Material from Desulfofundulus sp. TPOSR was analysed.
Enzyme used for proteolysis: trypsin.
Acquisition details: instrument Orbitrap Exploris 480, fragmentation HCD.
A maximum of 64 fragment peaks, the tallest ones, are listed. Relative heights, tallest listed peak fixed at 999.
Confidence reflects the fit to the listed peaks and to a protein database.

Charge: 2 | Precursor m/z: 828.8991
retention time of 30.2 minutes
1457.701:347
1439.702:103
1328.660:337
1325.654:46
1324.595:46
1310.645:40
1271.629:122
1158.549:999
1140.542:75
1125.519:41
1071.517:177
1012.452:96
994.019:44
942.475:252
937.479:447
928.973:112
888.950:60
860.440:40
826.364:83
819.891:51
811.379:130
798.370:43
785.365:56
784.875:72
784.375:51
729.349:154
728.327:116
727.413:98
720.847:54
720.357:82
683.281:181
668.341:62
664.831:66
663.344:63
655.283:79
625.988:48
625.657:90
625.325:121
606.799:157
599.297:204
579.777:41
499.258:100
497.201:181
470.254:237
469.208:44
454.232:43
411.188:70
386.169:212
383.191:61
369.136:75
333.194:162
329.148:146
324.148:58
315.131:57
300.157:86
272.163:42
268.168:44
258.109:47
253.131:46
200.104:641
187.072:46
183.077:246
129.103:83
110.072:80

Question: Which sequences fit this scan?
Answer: AQEGISELTEEHWK
P(correct): 99%

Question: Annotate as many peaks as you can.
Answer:
- immonium H, 110.07
- y1-H2O, 129.10
- b2-NH3, 183.08
- internal-EG, 187.07
- b2, 200.10
- internal-QE, 258.11
- internal-EGI, 300.16
- internal-QEG, 315.13
- internal-HW, 324.15
- b3, 329.15
- y2, 333.19
- b4, 386.17
- y3, 470.25
- internal-TEEH, 497.20
- b5, 499.26
- y9(2+), 579.78
- y4, 599.30
- y11(2+), 664.83
- y12(2+), 729.35
- y13-H2O(2+), 784.38
- y13-NH3(2+), 784.88
- precursor-H2O(2+), 819.89
- y7, 942.48
- y8, 1071.52
- y9-H2O, 1140.54
- y9, 1158.55
- y10, 1271.63
- y11-H2O, 1310.65
- y11, 1328.66
- y12, 1457.70

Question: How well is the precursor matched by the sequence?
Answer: With a calculated m/z of 828.8968, the error comes to +2.7 ppm.

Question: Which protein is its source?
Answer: tRNA 2-thiouridine synthesizing protein E (SAMN02745219_00880, A0A1M6DA88, Desulfofundulus thermosubterraneus), residues 35 to 48.

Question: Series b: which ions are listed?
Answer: b2, b3, b4 and b5.